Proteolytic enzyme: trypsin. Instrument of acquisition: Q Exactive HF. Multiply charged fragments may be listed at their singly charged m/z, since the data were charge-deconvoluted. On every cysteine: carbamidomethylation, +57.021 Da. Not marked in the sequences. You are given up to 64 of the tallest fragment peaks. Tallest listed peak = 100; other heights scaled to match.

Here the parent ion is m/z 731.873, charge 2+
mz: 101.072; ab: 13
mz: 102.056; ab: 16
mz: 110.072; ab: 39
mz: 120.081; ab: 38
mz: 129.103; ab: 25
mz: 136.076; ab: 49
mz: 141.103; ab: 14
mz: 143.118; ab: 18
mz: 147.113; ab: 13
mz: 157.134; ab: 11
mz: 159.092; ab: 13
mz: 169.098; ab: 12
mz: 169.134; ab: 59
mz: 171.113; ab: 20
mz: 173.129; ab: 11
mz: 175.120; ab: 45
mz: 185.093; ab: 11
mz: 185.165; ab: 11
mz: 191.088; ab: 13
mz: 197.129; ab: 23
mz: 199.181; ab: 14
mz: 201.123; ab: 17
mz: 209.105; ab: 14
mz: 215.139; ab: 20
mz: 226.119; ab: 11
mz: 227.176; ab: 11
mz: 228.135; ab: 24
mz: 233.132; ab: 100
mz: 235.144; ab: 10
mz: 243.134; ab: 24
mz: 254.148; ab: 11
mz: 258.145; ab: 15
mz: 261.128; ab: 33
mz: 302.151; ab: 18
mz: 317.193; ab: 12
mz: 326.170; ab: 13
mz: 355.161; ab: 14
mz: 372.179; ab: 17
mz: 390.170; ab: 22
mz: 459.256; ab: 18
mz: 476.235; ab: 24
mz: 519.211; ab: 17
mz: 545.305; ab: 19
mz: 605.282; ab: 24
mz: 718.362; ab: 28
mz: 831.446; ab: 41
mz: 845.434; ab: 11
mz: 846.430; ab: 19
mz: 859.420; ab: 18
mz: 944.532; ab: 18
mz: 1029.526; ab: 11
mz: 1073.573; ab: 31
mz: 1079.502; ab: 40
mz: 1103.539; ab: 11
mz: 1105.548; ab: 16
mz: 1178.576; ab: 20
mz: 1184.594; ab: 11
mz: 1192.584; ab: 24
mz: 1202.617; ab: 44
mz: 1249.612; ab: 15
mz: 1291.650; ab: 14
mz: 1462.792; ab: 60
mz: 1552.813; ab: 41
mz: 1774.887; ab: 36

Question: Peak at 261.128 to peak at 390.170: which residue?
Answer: Between the peaks lies a gap of 129.042, matching glutamate (E), for which the residue mass is 129.043.

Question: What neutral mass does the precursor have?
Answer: Mass (neutral) 1461.731 Da, computed as (m/z − 1.00728) × 2.

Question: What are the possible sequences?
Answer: M(+15.99)IEEILLEAEEK
Conf.: 99%
Not ruled out: none found

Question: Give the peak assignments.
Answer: 233.132: a2; 1202.617: y10; 831.446: y7; 261.128: b2; 1073.573: y9; 718.362: y6; 129.103: y1-H2O; 605.282: y5; 476.235: y4; 197.129: b2-CH4SO; 390.170: b3; 944.532: y8; 372.179: int(IEE); 519.211: b4; 102.056: imm E; 258.145: y2-H2O; 147.113: y1; 326.170: b3-CH4SO

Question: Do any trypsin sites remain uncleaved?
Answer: Missed sites: 0.